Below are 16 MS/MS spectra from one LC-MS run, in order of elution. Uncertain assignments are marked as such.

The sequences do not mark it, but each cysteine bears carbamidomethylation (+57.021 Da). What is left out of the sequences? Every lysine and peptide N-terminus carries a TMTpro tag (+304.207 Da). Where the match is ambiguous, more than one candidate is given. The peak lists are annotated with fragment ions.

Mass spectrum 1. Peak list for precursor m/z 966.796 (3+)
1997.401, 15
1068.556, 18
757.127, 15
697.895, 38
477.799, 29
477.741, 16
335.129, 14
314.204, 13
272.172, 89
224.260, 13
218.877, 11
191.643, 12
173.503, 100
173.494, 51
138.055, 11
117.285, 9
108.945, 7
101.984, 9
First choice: not identified

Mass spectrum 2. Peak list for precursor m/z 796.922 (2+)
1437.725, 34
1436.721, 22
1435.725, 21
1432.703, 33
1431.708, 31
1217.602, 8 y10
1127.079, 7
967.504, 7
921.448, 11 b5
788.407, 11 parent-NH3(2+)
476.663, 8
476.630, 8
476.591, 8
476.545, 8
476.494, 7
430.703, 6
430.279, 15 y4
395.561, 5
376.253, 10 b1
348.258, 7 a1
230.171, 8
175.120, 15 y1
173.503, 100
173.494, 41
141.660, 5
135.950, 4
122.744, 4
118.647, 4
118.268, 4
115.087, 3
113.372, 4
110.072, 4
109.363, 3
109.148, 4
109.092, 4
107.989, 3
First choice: ACQEQIEAALR, medium

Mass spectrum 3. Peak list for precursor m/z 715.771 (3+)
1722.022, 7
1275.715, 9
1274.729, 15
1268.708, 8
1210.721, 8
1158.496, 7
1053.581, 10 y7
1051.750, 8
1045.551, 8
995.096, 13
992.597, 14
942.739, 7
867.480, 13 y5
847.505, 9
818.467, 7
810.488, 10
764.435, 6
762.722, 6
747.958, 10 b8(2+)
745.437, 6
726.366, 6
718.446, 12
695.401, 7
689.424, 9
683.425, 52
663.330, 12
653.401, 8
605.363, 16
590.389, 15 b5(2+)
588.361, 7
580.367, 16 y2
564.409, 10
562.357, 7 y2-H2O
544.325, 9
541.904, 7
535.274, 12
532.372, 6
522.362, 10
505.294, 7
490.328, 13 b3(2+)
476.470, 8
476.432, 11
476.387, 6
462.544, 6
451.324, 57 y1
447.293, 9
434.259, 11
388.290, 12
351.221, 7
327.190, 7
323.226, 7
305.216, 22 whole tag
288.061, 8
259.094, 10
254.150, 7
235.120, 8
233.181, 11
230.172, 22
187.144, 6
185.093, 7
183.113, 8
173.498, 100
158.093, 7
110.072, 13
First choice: KIEISVSEAEK, high
Mods: only the fixed ones
Residues the ladder does not order: K1-E3, S7-E8

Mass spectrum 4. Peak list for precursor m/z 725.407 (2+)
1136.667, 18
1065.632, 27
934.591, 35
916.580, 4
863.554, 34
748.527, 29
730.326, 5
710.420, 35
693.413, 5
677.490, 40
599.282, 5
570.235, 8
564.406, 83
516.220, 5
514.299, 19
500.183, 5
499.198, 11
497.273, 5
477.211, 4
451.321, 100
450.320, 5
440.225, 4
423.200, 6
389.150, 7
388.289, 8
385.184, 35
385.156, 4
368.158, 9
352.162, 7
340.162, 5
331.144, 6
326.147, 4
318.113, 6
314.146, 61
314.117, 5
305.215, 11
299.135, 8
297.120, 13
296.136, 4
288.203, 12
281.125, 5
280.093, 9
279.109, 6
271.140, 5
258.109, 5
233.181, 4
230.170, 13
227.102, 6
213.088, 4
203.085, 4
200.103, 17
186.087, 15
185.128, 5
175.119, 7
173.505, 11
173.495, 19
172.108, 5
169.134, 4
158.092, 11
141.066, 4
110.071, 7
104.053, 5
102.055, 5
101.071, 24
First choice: no reliable match

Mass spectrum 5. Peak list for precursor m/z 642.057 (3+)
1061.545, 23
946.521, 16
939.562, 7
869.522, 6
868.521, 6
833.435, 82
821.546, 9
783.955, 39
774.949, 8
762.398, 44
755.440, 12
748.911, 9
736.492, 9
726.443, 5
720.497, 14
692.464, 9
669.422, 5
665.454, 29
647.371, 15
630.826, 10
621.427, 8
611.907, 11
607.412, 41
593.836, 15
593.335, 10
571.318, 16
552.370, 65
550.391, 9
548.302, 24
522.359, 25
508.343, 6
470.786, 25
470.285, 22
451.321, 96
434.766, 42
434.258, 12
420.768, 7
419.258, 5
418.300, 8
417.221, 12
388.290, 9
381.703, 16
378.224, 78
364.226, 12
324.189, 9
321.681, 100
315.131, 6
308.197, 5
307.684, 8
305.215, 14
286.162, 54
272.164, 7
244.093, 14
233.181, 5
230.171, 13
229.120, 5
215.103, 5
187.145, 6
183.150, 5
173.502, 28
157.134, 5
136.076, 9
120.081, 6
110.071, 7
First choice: no reliable match
Seems to contain ions of: EHALLAYTLGVK/3 at m/z 641.72, with y1 = 451.321; y2 = 550.391; b2 = 571.318; y3 = 607.412; y4 = 720.497; b4 = 755.440; y5 = 821.546; b5 = 868.521; b6 = 939.562

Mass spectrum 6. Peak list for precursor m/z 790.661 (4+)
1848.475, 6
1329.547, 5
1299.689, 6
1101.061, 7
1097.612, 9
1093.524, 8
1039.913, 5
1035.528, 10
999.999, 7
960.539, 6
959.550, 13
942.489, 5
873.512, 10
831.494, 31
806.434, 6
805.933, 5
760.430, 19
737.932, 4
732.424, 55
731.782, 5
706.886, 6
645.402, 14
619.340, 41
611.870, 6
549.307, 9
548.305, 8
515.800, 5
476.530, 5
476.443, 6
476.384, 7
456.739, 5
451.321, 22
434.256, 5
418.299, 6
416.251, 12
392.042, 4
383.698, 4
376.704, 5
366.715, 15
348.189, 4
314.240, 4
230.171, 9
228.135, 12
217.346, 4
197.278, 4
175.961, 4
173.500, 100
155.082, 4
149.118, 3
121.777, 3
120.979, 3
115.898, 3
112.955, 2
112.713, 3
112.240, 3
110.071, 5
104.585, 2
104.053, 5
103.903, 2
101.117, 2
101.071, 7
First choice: unidentified

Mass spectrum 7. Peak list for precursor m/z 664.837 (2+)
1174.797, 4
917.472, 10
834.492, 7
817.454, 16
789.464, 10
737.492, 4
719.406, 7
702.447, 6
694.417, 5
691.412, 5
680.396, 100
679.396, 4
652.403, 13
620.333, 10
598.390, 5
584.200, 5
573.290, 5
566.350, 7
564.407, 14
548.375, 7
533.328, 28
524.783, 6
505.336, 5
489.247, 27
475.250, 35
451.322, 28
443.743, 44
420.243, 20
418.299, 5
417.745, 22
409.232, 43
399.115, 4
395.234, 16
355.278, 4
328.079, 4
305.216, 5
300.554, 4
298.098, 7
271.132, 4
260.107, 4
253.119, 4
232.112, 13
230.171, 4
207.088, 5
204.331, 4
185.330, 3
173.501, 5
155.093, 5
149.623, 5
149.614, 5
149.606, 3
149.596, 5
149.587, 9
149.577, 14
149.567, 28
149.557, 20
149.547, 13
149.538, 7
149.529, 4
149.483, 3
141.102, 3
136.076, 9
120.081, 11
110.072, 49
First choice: unknown

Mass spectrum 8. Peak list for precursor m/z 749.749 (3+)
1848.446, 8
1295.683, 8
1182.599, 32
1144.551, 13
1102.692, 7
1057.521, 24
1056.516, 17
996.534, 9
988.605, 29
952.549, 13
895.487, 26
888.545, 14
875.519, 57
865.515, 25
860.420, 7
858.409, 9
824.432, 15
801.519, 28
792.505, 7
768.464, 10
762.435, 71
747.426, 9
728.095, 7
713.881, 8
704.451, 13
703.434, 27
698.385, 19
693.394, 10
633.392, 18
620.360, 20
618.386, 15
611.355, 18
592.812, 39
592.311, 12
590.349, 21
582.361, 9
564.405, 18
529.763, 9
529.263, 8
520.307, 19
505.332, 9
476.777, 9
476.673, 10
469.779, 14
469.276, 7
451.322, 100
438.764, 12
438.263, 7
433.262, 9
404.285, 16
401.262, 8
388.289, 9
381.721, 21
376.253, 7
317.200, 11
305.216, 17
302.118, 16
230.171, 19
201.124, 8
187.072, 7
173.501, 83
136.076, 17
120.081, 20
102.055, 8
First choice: unknown
Seems to contain ions of: SQLELLISPTCSCK/3 at m/z 748.75, with y1 = 451.322; b2 = 520.307; y2 = 611.355; b3 = 633.392; y3 = 698.385; b4 = 762.435; y4 = 858.409; b5 = 875.519; b6 = 988.605; y6 = 1056.516

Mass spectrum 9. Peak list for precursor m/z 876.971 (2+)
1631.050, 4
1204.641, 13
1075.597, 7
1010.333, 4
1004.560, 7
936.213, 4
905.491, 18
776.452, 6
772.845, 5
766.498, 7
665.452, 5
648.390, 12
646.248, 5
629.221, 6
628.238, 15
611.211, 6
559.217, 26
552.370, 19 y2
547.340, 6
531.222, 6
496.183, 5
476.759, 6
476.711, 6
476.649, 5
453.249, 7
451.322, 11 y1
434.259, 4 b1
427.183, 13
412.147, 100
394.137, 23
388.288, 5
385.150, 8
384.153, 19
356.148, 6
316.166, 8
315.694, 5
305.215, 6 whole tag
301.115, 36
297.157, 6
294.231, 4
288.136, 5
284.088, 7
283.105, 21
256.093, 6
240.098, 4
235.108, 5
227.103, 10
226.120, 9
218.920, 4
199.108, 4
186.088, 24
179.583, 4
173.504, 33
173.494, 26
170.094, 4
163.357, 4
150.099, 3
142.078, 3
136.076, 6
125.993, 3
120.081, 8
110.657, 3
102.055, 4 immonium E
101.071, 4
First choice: EDEVHSAETK, low

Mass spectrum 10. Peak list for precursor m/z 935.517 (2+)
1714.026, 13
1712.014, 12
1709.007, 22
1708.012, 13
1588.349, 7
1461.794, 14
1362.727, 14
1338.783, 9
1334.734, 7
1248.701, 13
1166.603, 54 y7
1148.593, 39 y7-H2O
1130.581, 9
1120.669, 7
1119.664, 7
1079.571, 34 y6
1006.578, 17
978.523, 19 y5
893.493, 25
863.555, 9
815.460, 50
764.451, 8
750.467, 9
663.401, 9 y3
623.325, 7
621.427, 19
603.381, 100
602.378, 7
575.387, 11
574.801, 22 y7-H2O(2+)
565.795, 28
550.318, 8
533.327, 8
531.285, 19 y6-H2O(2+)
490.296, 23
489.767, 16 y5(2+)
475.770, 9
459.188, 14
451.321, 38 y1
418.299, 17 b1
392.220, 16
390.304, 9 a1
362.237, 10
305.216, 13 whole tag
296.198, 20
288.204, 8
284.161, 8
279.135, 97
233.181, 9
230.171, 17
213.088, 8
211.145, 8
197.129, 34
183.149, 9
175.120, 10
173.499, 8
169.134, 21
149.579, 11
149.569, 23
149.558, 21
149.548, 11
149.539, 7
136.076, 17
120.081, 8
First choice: ITANSTWEPDK, low

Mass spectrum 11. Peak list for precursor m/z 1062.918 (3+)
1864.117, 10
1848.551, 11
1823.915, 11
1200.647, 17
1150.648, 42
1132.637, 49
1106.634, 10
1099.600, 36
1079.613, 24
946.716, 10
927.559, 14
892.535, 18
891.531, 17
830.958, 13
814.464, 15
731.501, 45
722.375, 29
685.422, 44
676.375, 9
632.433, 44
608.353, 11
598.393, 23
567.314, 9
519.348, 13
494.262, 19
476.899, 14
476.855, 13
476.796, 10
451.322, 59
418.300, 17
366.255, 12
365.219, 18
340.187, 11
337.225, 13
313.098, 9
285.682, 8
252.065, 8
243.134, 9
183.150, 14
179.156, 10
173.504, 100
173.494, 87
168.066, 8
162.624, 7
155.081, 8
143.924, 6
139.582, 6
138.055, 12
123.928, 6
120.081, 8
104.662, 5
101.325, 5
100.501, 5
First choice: unknown
Seems to contain ions of: LTLVCSTAPGPLELDLTGDLESFK/3 at m/z 1062.25, with y1 = 451.322; b2 = 519.348; y2 = 598.393; b3 = 632.433; y3 = 685.422; b4 = 731.501; y4 = 814.464; b5 = 891.531; b7 = 1079.613; y7 = 1099.600; b8 = 1150.648; y8 = 1200.647

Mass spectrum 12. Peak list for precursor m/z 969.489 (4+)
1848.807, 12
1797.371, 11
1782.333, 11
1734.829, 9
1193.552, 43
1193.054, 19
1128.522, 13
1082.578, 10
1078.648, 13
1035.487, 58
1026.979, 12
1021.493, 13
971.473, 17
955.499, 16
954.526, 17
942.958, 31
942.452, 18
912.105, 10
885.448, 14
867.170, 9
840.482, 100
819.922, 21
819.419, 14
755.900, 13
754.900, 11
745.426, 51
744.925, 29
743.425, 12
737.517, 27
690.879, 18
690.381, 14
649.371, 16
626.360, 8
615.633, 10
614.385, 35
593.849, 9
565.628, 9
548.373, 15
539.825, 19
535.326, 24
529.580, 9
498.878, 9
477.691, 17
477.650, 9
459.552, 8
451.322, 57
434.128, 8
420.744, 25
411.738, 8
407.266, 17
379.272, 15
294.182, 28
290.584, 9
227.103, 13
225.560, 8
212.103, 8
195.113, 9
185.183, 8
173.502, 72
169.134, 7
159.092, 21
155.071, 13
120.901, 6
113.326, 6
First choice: unassigned

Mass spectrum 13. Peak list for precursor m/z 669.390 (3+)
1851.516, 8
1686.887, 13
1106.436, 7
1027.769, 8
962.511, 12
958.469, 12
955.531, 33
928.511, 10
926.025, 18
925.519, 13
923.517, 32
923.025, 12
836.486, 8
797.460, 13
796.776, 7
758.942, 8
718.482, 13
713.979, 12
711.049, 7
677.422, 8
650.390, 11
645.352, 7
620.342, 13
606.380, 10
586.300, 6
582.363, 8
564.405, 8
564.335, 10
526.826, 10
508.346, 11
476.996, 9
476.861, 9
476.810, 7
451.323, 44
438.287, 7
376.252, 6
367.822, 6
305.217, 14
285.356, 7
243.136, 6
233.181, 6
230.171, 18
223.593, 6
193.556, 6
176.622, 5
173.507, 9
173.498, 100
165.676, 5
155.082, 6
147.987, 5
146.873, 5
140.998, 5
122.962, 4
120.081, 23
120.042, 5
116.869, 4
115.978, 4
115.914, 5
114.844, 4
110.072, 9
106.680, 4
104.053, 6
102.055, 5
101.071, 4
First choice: none found

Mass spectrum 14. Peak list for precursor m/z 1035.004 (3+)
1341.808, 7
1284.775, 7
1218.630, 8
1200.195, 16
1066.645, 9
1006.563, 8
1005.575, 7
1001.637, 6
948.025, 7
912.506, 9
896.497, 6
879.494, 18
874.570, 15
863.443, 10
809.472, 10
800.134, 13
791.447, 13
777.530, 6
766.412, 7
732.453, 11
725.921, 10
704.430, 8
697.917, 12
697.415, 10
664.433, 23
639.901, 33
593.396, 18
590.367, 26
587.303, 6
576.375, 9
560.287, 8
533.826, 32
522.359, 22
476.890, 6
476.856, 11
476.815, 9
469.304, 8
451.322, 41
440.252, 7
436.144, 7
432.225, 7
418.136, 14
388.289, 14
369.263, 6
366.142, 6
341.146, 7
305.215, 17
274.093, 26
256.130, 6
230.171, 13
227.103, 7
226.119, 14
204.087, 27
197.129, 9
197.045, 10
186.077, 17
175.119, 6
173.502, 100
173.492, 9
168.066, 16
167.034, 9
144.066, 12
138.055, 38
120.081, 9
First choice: not identified

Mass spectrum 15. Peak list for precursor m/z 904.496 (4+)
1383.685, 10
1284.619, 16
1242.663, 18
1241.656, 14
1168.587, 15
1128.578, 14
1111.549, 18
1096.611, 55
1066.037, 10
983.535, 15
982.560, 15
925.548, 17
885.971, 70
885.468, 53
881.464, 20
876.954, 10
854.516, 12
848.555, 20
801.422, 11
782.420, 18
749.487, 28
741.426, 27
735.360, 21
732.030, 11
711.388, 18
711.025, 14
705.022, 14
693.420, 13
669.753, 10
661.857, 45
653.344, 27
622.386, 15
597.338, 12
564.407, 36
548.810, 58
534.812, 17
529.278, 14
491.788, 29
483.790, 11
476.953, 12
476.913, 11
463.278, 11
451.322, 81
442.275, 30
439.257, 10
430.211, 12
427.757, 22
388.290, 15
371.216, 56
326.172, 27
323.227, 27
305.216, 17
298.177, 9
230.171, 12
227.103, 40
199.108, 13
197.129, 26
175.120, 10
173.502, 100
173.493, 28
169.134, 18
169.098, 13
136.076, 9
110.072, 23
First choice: no reliable match

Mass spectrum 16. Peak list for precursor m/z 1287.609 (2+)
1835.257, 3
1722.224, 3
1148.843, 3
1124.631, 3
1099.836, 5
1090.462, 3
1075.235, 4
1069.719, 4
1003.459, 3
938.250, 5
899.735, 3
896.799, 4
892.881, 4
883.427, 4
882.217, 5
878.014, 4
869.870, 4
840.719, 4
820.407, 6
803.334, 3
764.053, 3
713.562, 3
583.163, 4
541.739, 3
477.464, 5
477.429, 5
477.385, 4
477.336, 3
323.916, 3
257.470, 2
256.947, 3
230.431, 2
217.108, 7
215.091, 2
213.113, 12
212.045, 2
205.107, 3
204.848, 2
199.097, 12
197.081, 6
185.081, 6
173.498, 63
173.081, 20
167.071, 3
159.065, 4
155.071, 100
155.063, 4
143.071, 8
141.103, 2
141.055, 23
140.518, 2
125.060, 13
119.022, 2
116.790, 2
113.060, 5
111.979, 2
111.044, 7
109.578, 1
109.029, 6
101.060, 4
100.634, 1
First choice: unknown

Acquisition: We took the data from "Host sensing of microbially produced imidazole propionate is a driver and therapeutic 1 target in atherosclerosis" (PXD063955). Sample organism: Mus musculus. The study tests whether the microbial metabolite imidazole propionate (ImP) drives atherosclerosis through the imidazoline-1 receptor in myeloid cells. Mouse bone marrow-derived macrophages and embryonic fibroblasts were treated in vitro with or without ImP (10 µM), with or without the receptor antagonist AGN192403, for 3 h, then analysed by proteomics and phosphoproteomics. The protease here was trypsin. MS2 spectra: HCD, acquired on Orbitrap Fusion.